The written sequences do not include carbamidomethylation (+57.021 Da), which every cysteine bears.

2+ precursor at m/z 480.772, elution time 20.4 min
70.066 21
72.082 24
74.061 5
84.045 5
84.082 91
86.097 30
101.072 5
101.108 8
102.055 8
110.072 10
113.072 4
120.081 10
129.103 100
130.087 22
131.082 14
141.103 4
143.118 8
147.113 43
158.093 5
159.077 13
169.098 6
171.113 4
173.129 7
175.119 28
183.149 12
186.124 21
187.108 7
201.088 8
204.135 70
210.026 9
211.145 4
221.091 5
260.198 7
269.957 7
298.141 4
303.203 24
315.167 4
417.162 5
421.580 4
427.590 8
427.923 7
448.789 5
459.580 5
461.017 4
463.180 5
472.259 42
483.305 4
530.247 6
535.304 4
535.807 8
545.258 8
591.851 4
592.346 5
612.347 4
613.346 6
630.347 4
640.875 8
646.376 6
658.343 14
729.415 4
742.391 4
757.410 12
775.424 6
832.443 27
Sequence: KGETEIVGK
Match probability: 99%
Mods: none
Calculated monoisotopic mass: 959.5288 Da
Backbone bonds with an ion: 7 of 8
Protein: 60S ribosomal protein L10A (Esi_0005_0219, D8LNU8)
Species: Ectocarpus siliculosus
Measured neutral mass: 959.529 Da
Marked peaks: 72.082 (imm(V)), 74.061 (imm(T)), 84.045 (imm(E-18)), 84.082 (imm(K-17)), 86.097 (imm(L/I)), 101.108 (a1), 102.055 (imm(E)), 129.103 (y1-18), 130.087 (y1-17), 147.113 (y1), 169.098 (b2-17), 186.124 (b2), 187.108 (y2-17), 204.135 (y2), 298.141 (b3-17), 303.203 (y3), 315.167 (b3), 417.162 (GETE internal), 472.259 (precursor-17^2), 545.258 (b5), 630.347 (a6), 646.376 (y6), 658.343 (b6), 729.415 (a7), 757.410 (b7), 775.424 (y7), 832.443 (y8)

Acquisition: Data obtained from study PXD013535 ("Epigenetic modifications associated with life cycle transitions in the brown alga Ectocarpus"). The sample was prepared from Ectocarpus siliculosus. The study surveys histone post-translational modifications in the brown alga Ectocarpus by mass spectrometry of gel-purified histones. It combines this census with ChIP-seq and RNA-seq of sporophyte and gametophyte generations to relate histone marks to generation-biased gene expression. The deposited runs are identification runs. Sample details: strain: Ec32; material: histones from isolated nuclei; extract: acid-extracted histones, SDS-PAGE gel band, protease digest. The peptides result from digestion with trypsin. Spectra from Q Exactive HF-X, fragmentation method HCD.